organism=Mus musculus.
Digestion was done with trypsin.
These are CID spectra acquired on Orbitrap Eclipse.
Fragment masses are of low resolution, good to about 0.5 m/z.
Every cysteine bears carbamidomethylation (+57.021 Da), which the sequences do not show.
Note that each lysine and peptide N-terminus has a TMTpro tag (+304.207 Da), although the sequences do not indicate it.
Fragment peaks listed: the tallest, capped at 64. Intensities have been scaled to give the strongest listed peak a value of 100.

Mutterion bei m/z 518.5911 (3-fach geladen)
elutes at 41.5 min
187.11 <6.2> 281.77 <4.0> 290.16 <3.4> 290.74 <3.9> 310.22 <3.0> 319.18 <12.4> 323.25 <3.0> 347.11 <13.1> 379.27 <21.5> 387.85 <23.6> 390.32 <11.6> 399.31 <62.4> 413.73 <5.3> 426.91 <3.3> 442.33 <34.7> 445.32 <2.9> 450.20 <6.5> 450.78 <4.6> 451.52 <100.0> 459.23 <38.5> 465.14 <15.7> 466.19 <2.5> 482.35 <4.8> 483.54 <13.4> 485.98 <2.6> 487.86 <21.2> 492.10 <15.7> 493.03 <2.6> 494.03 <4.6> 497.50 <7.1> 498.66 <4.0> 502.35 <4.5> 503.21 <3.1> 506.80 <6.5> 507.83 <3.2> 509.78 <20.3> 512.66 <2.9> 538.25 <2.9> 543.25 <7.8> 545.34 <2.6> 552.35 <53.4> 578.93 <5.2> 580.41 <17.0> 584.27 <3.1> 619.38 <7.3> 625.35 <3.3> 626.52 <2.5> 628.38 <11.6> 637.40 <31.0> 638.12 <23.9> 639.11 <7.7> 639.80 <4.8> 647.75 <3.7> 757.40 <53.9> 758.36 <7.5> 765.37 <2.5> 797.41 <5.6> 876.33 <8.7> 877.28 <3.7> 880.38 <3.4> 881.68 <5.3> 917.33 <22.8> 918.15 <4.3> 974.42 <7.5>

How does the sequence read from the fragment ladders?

Precursor record: m/z 518.5911 | charge 3+ | neutral mass 1552.751 Da.

y ladder, read from the C-terminal end, beginning with water plus a proton (19.018):
y1 451.52: +432.50 = K(+304.21)
y2 580.41: +128.89 = E
y3 637.40: +56.99 = G
y4 797.41: +160.01 = C(+57.02)
From the final y ion to the whole peptide (MH+): 756.35 = residues not identified by this step

Starting from a proton (1.007), the b series reads from the N-terminus:
b1 465.14: +464.13 = C(+57.02) with the terminal +304.21
b2 628.38: +163.24 = Y
b3 757.40: +129.02 = E
b4 917.33: +159.93 = C(+57.02)
b5 974.42: +57.09 = G
The gap from the last b ion to the whole peptide (MH+, less water) is 561.33, which corresponds to a gap, perhaps E + K(+304.21)

The peptide that matches is CYECGEK, with a calculated mass of 1552.751 Da.

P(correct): 99%
Identified fragments:
y2 2+: 290.74
y3 2+: 319.18
b3 2+: 379.27
y4-H2O 2+: 390.32
y4 2+: 399.31
y1: 451.52
b4 2+: 459.23
b1: 465.14
b1 iso1: 466.19
b5 2+: 487.86
y6 2+: 545.34
b6 2+: 552.35
y2: 580.41
y3-H2O: 619.38
b2: 628.38
y3: 637.40
b3: 757.40
b3 iso1: 758.36
y4: 797.41
b4: 917.33
b4 iso1: 918.15
b5: 974.42